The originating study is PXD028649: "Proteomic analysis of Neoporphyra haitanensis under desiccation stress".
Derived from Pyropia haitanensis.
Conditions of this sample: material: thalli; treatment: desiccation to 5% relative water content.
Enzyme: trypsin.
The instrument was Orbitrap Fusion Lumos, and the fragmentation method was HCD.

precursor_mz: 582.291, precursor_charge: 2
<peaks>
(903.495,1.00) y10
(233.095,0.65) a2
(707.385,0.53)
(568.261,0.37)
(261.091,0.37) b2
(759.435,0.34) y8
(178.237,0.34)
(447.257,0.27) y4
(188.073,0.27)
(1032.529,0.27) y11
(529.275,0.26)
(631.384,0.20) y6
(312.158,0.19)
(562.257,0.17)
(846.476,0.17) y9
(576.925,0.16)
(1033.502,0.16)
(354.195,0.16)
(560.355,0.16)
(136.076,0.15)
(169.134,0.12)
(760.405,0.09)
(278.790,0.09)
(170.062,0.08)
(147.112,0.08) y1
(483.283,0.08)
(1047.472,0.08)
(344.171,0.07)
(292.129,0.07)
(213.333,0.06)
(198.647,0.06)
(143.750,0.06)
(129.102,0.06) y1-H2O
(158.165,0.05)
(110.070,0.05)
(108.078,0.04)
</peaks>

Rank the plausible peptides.
MEGSGAAINSVK
ID confidence: 99%
Other contenders: none in contention

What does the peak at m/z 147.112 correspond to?
For m/z 147.112, the assignment is y1: the last residue (K), charge 1+.

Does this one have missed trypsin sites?
None present.

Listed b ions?
b2.